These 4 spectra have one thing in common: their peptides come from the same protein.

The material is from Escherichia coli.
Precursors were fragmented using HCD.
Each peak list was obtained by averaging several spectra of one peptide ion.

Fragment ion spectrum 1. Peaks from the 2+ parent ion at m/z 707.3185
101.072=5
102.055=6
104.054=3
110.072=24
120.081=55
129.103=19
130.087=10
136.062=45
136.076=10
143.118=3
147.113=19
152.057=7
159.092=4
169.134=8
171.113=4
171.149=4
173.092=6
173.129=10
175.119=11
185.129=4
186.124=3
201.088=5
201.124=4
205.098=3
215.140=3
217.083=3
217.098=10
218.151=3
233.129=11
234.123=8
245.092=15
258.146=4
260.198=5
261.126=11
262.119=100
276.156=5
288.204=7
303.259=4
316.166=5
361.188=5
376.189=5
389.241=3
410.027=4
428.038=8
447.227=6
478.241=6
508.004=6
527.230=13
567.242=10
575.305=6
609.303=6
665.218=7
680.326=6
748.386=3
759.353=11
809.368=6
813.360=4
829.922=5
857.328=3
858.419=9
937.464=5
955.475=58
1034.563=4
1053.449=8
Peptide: FNVPVS(ph)DADIEK, confident
Peak identities: imm. E (102.055), imm. F (120.081), y1-H2O+ (129.103), y1-NH3+ (130.087), y1+ (147.113), a2+ (234.123), b2-NH3+ (245.092), y2-H2O+ (258.146), b2+ (262.119), y2+ (276.156), b3+ (361.188), y3+ (389.241), y9-H3PO4++ (478.241), y9++ (527.230), y5+ (575.305), internal PVS(ph)DAD (665.218), y7-H3PO4+ (759.353), y7+ (857.328), y8-H3PO4+ (858.419), y9-H3PO4+ (955.475), y9+ (1053.449)

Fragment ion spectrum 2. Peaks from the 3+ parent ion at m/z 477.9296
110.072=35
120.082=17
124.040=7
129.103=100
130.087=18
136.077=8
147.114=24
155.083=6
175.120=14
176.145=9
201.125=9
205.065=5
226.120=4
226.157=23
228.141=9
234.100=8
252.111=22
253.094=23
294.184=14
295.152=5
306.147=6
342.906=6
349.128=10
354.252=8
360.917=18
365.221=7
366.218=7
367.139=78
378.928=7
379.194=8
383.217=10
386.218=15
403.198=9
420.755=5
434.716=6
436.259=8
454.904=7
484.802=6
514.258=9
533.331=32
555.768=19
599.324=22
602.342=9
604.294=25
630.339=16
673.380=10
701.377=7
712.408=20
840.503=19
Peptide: GGHDPKKIYAAFK, confident
Peak identities: imm. H (110.072), imm. F (120.082), y1-H2O+ (129.103), y1-NH3+ (130.087), imm. Y (136.077), y1+ (147.114), internal PK (226.157), b3-H2O+ (234.100), b3+ (252.111), internal HD (253.094), y2+ (294.184), internal YAA (306.147), b4-H2O+ (349.128), internal PKK (354.252), y3+ (365.221), b4+ (367.139), y7++ (420.755), y4+ (436.259), y8++ (484.802), y9++ (533.331), y5+ (599.324), y6+ (712.408), y7+ (840.503)

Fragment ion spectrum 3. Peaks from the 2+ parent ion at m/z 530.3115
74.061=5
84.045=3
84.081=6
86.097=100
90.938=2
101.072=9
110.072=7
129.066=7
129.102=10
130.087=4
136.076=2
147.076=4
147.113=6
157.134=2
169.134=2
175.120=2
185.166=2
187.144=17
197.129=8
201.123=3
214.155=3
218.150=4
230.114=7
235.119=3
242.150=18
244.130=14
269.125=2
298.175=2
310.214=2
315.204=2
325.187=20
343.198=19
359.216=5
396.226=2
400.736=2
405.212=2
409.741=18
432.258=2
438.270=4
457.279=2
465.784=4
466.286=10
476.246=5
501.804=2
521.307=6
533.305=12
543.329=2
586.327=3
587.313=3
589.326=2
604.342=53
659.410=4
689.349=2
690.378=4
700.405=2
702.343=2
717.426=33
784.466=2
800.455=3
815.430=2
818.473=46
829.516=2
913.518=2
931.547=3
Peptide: GAITIATREK, confident
Peak identities: imm. T (74.061), imm. E-H2O (84.045), imm. K-NH3 (84.081), imm. L/I (86.097), a2+ (101.072), b2+ (129.066), y1-H2O+ (129.102), y1-NH3+ (130.087), y1+ (147.113), a3+ (214.155), b3+ (242.150), a4+ (315.204), b4-H2O+ (325.187), b4+ (343.198), y6++ (359.216), y7-H2O++ (400.736), y7++ (409.741), y3+ (432.258), b5-H2O+ (438.270), y8-H2O++ (457.279), y8++ (466.286), y9++ (501.804), p-H2O++ (521.307), y4+ (533.305), y5-H2O+ (586.327), y5-NH3+ (587.313), y5+ (604.342), y6-NH3+ (700.405), y6+ (717.426), b8+ (784.466), y7+ (818.473), b9+ (913.518)

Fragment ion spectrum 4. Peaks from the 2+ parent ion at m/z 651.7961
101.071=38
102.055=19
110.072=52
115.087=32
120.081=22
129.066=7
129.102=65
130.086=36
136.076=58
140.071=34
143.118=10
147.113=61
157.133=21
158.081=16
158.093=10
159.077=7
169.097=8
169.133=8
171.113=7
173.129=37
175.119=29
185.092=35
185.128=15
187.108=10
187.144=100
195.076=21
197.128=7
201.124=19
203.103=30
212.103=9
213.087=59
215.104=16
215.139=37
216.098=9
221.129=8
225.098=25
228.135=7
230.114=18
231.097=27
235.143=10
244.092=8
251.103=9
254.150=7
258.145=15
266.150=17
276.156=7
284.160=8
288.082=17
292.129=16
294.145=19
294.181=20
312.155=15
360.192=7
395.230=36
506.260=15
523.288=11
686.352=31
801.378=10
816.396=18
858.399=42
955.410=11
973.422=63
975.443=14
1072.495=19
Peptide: ETVDGDYQTFK, confident
Peak identities: imm. Q (101.071), a1+ (102.055), imm. F (120.081), y1-H2O+ (129.102), y1-NH3+ (130.086), imm. Y (136.076), y1+ (147.113), a2+ (203.103), b2-H2O+ (213.087), b2+ (231.097), internal DGD (288.082), y2+ (294.181), b3-H2O+ (312.155), y3+ (395.230), y4-NH3+ (506.260), y4+ (523.288), y5+ (686.352), y6+ (801.378), y7+ (858.399), y8-H2O+ (955.410), y8+ (973.422), y9+ (1072.495)

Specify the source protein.
Pyruvate dehydrogenase E1 component (aceE, P0AFG8).

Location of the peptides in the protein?
GAITIATREK (241-250), ETVDGDYQTFK (317-327), GGHDPKKIYAAFK (363-375), FNVPVSDADIEK (425-436).

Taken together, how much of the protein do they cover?
Residues covered: 46; residues in the protein: 887; coverage: 5%.